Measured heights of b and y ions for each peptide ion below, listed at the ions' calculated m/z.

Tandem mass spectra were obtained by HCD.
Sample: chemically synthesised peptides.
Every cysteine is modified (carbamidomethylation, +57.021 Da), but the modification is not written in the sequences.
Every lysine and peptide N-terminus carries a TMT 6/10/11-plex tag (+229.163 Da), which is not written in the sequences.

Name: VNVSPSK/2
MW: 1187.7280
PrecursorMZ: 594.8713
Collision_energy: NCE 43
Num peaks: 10
329.239 58 b1
376.276 38 y1
443.282 98 b2
463.308 13 y2
542.350 49 b3
560.361 100 y3
629.382 46 b4
647.393 67 y4
746.461 9 y5
860.504 19 y6

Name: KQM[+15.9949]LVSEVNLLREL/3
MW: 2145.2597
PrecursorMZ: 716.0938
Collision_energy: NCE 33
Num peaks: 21
132.102 15 y1
294.218 54 b1++
358.247 41 b2++
417.246 21 y3
431.765 62 b3++
488.307 100 b4++
530.330 27 y4
537.841 98 b5++
581.357 21 b6++
587.428 28 b1
643.414 28 y5
645.878 67 b7++
752.434 85 b9++
757.457 49 y6
808.976 32 b10++
856.525 39 y7
865.518 13 b11++
985.568 20 y8
1072.600 78 y9
1171.668 50 y10
1284.752 13 y11

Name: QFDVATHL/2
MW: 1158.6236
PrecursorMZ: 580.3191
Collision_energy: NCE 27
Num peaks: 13
132.102 3 y1
269.161 91 y2
358.229 6 b1
370.208 24 y3
441.246 7 y4
505.297 3 b2
514.772 99 b7++
540.314 24 y5
620.324 50 b3
719.393 18 b4
790.430 45 b5
802.409 3 y7
891.477 100 b6

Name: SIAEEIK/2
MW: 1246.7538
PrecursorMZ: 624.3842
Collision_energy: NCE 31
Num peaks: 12
317.202 85 b1
376.276 92 y1
430.286 81 b2
489.360 77 y2
501.323 53 b3
618.402 68 y3
630.366 73 b4
747.445 54 y4
759.409 99 b5
818.482 100 y5
872.493 48 b6
931.566 47 y6

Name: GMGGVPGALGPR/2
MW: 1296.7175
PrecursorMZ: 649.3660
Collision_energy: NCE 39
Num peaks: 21
175.119 19 y1
272.172 9 y2
287.192 31 b1
329.193 12 y3
418.232 18 b2
442.277 4 y4
475.254 9 b3
513.314 2 y5
532.275 40 b4
570.336 2 y6
631.344 100 b5
667.389 48 y7
728.396 2 b6
766.457 3 y8
785.418 18 b7
823.478 8 y9
856.455 38 b8
880.500 24 y10
969.539 16 b9
1011.540 11 y11
1026.560 12 b10

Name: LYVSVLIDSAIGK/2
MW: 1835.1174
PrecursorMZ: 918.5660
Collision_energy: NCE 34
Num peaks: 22
343.254 82 b1
376.276 37 y1
433.297 91 y2
506.318 96 b2
546.381 32 y3
605.386 80 b3
617.418 19 y4
692.418 77 b4
704.450 100 y5
791.486 63 b5
819.477 44 y6
932.561 52 y7
1017.655 23 b7
1045.646 76 y8
1132.682 52 b8
1144.714 23 y9
1219.714 13 b9
1231.746 53 y10
1290.751 14 b10
1330.814 23 y11
1403.835 13 b11
1493.878 18 y12

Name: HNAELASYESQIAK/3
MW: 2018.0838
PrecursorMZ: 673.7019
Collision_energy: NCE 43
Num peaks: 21
224.160 1 y2++
241.140 14 b2++
276.658 24 b3++
341.180 63 b4++
367.229 18 b1
376.276 46 y1
397.722 43 b5++
433.240 12 b6++
447.313 100 y2
476.756 5 b7++
481.272 18 b2
552.309 19 b3
560.397 33 y3
681.352 71 b4
688.456 6 y4
775.488 10 y5
794.436 25 b5
865.473 17 b6
904.530 4 y6
952.505 10 b7
1115.568 2 b8

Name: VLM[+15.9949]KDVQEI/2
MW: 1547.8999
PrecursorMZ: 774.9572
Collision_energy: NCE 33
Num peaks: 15
132.102 3 y1
329.239 68 b1
389.203 2 y3
442.323 33 b2
473.812 7 b4++
531.325 100 b5++
580.859 28 b6++
589.358 6 b3
644.889 55 b7++
709.410 74 b8++
960.556 8 y6
1061.643 5 b5
1107.592 3 y7
1160.711 3 b6
1220.676 12 y8

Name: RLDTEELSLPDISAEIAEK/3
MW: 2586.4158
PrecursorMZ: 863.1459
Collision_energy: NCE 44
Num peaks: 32
193.639 3 b1++
307.695 65 b3++
358.219 7 b4++
376.276 100 y1
386.271 22 b1
409.745 1 y5++
422.740 38 b5++
487.261 84 b6++
499.355 7 b2
505.318 56 y2
543.803 36 b7++
576.355 100 y3
587.319 36 b8++
614.382 53 b3
643.861 7 b9++
689.440 39 y4
715.430 6 b4
749.901 13 b11++
818.482 20 y5
844.473 28 b5
885.478 3 b14++
889.519 14 y6
973.515 62 b6
976.551 20 y7
1086.599 15 b7
1089.635 5 y8
1101.583 2 y18++
1173.631 32 b8
1204.662 3 y9
1286.715 9 b9
1301.715 5 y10
1498.795 13 b11

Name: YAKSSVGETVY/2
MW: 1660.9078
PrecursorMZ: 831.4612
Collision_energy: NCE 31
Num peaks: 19
182.081 2 y1
281.150 2 y2
393.234 4 b1
464.271 3 b2
498.300 9 b5++
547.834 13 b6++
576.345 8 b7++
640.866 57 b8++
691.390 100 b9++
740.924 53 b10++
821.529 2 b3
908.561 2 b4
995.593 3 b5
1094.661 3 b6
1151.682 2 b7
1198.652 2 y9
1269.689 5 y10
1280.725 6 b8
1381.773 3 b9

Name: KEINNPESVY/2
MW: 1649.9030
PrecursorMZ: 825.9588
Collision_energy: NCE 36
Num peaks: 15
182.081 5 y1
281.150 3 y2
529.324 100 b5++
577.850 19 b6++
587.428 13 b1
594.277 6 y5
642.372 92 b7++
685.888 56 b8++
716.471 16 b2
735.422 4 b9++
829.555 10 b3
943.598 28 b4
1057.641 55 b5
1283.736 5 b7
1370.768 3 b8

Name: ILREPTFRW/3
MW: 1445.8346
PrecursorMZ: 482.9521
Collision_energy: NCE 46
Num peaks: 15
205.097 5 y1
305.161 11 y4++
306.723 31 b3++
343.254 100 b1
353.687 3 y5++
361.198 8 y2
371.245 12 b4++
419.771 6 b5++
470.295 7 b6++
508.267 11 y3
543.829 8 b7++
609.314 21 y4
612.439 2 b3
706.367 34 y5
835.410 5 y6

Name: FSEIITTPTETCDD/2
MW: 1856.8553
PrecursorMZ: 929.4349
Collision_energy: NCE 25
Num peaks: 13
409.102 18 y3
510.150 22 y4
593.313 8 b3
706.397 22 b4
819.481 45 b5
837.293 100 y7
920.529 45 b6
938.341 20 y8
1021.577 75 b7
1039.388 8 y9
1219.677 8 b9
1348.720 18 b10
1449.767 10 b11

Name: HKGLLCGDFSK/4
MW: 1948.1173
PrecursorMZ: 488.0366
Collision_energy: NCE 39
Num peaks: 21
184.118 4 b1++
232.158 3 y2++
242.167 2 b2+++
261.174 8 b3+++
298.869 5 b4+++
305.692 1 y3++
336.564 2 b5+++
362.747 8 b2++
367.229 6 b1
376.276 59 y1
389.907 1 b6+++
391.258 46 b3++
447.800 100 b4++
463.308 91 y2
504.342 55 b5++
584.357 6 b6++
610.376 21 y3
612.868 8 b7++
670.381 48 b8++
725.403 3 y4
782.425 5 y5